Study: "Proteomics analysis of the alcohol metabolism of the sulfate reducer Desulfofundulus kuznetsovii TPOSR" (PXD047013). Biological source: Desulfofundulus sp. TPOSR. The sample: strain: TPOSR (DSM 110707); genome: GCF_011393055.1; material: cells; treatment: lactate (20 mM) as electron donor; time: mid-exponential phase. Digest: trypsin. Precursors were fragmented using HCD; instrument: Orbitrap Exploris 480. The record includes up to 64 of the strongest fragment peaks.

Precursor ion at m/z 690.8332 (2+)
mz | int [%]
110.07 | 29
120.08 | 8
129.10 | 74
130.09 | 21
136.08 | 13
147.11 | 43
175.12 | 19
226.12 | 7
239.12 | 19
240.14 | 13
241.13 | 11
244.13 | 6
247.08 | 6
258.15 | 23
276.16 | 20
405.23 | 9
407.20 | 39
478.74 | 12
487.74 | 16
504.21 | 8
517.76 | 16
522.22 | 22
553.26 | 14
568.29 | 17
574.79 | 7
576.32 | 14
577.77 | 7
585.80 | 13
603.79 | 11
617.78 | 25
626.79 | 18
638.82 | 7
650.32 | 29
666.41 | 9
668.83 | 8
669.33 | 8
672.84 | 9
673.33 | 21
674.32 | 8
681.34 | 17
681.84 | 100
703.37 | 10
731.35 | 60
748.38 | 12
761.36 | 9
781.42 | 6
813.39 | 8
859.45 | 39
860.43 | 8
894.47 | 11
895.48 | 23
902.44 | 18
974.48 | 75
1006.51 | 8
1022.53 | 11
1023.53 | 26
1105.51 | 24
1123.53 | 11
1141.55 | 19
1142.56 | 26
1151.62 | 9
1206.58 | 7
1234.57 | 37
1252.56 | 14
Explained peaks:
p-H2O++	681.84
y1-H2O	129.10
y1	147.11
y6++	407.20
b9	1234.57
b9++	617.78
b8	1105.51
y2-H2O	258.15
y1-NH3	130.09
y2	276.16
b4	568.29
b8++	553.26
immonium Y	136.08
y8	1123.53
b2-NH3	241.13
b3	405.23
immonium F	120.08
y6	813.39
Call: TRFYFKDM[+15.9949]EK
Confidence: 0.35
Alternatives: none of these (0.65)
Measured neutral mass: 1379.652 Da